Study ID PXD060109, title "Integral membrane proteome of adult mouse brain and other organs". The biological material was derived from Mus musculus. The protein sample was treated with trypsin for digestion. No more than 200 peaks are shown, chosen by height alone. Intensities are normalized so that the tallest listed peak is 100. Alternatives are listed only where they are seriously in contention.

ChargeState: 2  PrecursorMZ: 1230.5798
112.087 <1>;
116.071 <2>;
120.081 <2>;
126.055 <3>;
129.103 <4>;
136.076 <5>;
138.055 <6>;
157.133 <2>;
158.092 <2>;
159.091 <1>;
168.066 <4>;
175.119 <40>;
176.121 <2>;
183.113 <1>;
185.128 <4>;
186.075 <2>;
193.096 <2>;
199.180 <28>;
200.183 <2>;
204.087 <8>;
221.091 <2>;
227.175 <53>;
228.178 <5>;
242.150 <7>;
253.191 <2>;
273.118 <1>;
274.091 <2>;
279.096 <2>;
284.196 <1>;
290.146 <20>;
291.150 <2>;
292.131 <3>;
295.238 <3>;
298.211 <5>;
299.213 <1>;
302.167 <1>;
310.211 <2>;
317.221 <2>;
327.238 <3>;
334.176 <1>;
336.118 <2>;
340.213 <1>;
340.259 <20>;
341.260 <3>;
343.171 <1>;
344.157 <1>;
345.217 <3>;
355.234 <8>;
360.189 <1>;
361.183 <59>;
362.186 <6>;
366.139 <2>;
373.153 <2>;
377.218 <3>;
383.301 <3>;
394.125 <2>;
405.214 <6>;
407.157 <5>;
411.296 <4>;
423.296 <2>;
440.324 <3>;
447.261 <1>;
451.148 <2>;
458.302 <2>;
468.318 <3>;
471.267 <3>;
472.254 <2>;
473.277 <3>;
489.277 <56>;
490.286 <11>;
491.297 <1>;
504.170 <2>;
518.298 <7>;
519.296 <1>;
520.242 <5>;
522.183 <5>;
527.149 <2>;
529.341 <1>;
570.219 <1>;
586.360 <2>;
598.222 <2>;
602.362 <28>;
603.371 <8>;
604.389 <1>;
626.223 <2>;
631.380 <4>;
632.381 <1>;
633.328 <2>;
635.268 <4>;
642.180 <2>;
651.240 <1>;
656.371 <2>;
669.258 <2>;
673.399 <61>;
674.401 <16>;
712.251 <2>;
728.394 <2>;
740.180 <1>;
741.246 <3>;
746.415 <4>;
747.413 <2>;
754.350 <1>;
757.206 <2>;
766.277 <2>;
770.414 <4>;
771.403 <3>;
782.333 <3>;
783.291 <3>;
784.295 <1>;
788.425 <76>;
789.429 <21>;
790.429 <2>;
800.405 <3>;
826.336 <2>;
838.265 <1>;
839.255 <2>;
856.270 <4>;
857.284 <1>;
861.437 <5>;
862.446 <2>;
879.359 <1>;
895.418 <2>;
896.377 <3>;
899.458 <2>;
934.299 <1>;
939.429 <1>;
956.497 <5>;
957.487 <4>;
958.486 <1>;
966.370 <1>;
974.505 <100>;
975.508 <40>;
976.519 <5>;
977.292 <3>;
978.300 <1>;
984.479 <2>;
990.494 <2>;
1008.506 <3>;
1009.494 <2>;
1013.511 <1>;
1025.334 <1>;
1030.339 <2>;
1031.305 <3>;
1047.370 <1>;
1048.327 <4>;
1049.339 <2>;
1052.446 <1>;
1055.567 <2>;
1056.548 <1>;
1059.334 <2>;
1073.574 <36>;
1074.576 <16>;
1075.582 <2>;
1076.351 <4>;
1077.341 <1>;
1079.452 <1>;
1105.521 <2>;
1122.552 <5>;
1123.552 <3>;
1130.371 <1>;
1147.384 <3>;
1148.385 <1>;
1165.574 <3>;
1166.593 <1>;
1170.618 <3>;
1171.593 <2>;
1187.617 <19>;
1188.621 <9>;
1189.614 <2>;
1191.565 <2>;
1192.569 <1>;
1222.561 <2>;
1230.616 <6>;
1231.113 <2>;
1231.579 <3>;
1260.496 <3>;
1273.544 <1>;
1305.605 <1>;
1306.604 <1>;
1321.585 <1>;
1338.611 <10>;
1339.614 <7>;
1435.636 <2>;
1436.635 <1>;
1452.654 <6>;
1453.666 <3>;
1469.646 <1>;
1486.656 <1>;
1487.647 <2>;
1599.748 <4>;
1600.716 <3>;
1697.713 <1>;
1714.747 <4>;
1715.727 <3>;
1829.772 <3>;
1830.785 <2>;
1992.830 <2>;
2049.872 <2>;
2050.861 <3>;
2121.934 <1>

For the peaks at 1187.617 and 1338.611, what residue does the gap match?
Delta = 150.994; match: cysteine (C) with trioxidation (residue mass 150.994).

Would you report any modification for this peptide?
Yes; trioxidation on C11.

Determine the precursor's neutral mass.
2459.145 Da. Working: subtract the proton mass 1.00728 from the m/z, then multiply by 2.

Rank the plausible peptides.
LLLAGYDDFNC(+47.98)NVWDALKADR
Posterior probability: 90%
Other possibilities: none

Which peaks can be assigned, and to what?
112.087 is imm R-NH3, 120.081 is imm F, 136.076 is imm Y, 157.133 is int(LA-CO), 158.092 is y1-NH3, 159.091 is imm W, 175.119 is y1, 176.121 is y1 isotope, 185.128 is int(LA), 193.096 is int(GY-CO), 199.180 is a2, 200.183 is a2 isotope, 221.091 is int(GY), 227.175 is b2, 228.178 is b2 isotope, 242.150 is int(LAG), 273.118 is y2-NH3, 279.096 is int(YD), 290.146 is y2, 291.150 is y2 isotope, 292.131 is int(AGY), 298.211 is int(LLA), 299.213 is int(LLA) isotope, 336.118 is int(GYD), 340.259 is b3, 341.260 is b3 isotope, 343.171 is y3-H2O, 344.157 is y3-NH3, 355.234 is int(LLAG), 361.183 is y3, 362.186 is y3 isotope, 373.153 is int(WDA), 383.301 is a4, 394.125 is int(YDD), 405.214 is int(LAGY), 407.157 is int(AGYD), 411.296 is b4, 440.324 is a5, 451.148 is int(GYDD), 468.318 is b5, 471.267 is y4-H2O, 472.254 is y4-NH3, 489.277 is y4, 602.362 is y5, 631.380 is b6, 632.381 is b6 isotope, 656.371 is y6-NH3, 673.399 is y6, 674.401 is y6 isotope, 728.394 is b7-H2O, 746.415 is b7, 747.413 is b7 isotope, 770.414 is y7-H2O, 771.403 is y7-NH3, 788.425 is y7, 789.429 is y7 isotope, 790.429 is y7 2nd isotope, 861.437 is b8, 862.446 is b8 isotope, 956.497 is y8-H2O, 957.487 is y8-NH3, 958.486 is y8-NH3 isotope, 974.505 is y8, 975.508 is y8 isotope, 976.519 is y8 2nd isotope, 990.494 is b9-H2O, 1008.506 is b9, 1052.446 is y18-NH3++, 1055.567 is y9-H2O, 1056.548 is y9-NH3, 1073.574 is y9, 1074.576 is y9 isotope, 1075.582 is y9 2nd isotope, 1105.521 is b10-NH3, 1122.552 is b10, 1123.552 is b10 isotope, 1187.617 is y10, 1188.621 is y10 isotope, 1189.614 is y10 2nd isotope, 1273.544 is b11, 1321.585 is y11-NH3, 1338.611 is y11, 1339.614 is y11 isotope, 1435.636 is y12-NH3, 1436.635 is y12-NH3 isotope, 1452.654 is y12, 1453.666 is y12 isotope, 1486.656 is b13, 1487.647 is b13 isotope, 1697.713 is y14-NH3, 1714.747 is y14, 1829.772 is y15, 1830.785 is y15 isotope, 1992.830 is y16, 2049.872 is y17, 2050.861 is y17 isotope

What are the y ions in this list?
y1, y2, y3, y4, y5, y6, y7, y8, y9, y10, y11, y12, y14, y15, y16 and y17.